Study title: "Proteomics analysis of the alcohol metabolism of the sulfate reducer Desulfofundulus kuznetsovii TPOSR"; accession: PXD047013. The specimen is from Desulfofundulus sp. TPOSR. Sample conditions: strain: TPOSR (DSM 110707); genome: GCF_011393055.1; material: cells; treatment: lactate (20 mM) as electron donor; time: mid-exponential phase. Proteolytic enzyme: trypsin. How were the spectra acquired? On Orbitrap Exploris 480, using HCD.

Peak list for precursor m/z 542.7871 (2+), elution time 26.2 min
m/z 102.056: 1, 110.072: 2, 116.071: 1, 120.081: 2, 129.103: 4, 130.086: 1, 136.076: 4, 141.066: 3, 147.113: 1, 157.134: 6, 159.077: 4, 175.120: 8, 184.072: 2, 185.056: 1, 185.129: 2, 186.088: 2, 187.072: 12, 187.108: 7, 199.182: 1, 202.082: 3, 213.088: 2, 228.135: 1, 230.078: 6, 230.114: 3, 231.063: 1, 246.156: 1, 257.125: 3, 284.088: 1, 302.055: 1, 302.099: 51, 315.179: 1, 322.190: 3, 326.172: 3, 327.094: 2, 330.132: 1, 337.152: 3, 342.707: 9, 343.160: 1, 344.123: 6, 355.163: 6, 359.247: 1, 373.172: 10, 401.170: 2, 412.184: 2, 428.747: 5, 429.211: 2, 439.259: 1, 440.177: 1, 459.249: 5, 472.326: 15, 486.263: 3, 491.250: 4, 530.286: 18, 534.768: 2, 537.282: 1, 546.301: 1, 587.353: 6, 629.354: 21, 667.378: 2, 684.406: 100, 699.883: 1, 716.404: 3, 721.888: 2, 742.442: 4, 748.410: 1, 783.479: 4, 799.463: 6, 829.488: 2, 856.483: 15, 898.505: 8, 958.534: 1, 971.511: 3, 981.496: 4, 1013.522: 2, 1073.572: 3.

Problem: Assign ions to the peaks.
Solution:
ion	m/z
y1 +R	175.120
y2 +A	246.156
y4 +LI	472.326
y5 +D	587.353
y6 +P	684.406
y6^2	342.707
y7 +V	783.479
y8 +D	898.505
y9 +D	1013.522
b2 +AD	187.072
b3 +D	302.099
b4 +V	401.170
y6-NH3	667.378
b3-H2O	284.088
a2	159.077
a4	373.172
IA-CO internal	157.134
IA internal	185.129
PD internal	213.088
DD internal	231.063
PDL internal	326.172
DDV internal	330.132
PDLI internal	439.259

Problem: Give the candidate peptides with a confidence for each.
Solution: ADDVPDLIAR (confidence 99%)